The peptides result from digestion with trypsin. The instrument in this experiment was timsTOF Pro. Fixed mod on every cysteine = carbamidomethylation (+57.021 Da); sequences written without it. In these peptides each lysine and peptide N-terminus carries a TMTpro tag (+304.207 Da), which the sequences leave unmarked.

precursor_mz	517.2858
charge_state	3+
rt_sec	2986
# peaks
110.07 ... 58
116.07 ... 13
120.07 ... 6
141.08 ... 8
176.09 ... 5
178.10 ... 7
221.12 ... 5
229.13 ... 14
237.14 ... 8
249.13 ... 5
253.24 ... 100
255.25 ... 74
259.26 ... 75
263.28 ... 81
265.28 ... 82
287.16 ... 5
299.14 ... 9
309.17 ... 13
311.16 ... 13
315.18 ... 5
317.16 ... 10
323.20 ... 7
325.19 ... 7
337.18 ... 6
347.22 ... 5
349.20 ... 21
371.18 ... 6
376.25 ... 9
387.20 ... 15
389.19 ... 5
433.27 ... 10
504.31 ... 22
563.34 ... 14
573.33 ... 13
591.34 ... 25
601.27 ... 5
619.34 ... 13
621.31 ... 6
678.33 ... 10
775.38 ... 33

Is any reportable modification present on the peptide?
The answer is no.

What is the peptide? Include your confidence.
{"AGASLAPGPHPDR": 0.99}

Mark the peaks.
m/z 110.07: immonium H
m/z 775.38: y7
m/z 591.34: b4
m/z 504.31: b3
m/z 387.20: y3
m/z 563.34: a4
m/z 311.16: y5(2+)
m/z 573.33: b4-18
m/z 433.27: b2
m/z 678.33: y6
m/z 376.25: b1
m/z 621.31: y5
m/z 389.19: internal PGPH
m/z 601.27: internal PGPHPD

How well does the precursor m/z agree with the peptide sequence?
Theoretical m/z 517.2851; mass error +1.4 ppm.

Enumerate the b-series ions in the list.
b1, b2, b3 and b4.

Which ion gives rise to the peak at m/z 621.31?
The signal at m/z 621.31 is annotated y5: the last 5 residues (PHPDR), charge 1+.